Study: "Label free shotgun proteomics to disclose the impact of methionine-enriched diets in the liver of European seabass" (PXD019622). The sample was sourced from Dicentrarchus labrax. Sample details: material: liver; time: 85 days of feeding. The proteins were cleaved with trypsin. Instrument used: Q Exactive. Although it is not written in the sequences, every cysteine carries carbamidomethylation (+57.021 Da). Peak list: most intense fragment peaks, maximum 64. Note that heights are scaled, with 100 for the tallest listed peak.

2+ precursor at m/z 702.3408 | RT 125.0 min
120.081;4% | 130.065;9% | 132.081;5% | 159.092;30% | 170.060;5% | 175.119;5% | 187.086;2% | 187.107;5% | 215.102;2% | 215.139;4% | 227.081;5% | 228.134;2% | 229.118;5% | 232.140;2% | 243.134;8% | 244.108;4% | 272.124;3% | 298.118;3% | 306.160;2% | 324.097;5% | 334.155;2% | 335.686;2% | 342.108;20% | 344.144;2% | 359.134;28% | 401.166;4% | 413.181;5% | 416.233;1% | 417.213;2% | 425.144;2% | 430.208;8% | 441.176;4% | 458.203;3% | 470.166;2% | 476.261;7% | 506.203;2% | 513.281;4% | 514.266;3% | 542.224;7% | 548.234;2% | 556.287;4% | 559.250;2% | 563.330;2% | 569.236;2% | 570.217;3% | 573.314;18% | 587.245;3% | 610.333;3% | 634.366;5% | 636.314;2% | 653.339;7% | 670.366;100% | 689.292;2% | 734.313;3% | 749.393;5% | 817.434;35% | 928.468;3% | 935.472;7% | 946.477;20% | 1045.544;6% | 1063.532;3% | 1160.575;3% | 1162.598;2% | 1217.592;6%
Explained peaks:
670.366,y6
817.434,y7
159.092,imm. W
359.134,b3
946.477,y8
573.314,y5
430.208,a4
476.261,y4
653.339,y6-NH3
1045.544,y9
1217.592,y11
229.118,internal VE
175.119,y1
187.107,internal DV-CO
401.166,internal GDVE
556.287,y5-NH3
120.081,imm. F
244.108,b2
928.468,y8-H2O
587.245,b5
272.124,internal GDV
1160.575,y10
514.266,y9-H2O++
734.313,b6
458.203,b4
344.144,internal DVE
335.686,y6++
215.102,internal DV
232.140,y2
559.250,a5
569.236,b5-H2O
Suggested sequence: WGDVEFPPPFGR
Confidence in the match: 0.99
Calculated mass: 1402.6670 Da | Precursor error: +0.0 ppm | Cleavages seen: 10 of 11 | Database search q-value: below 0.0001 | Measured neutral mass: 1402.667 Da | Order taken from the database: P9-F10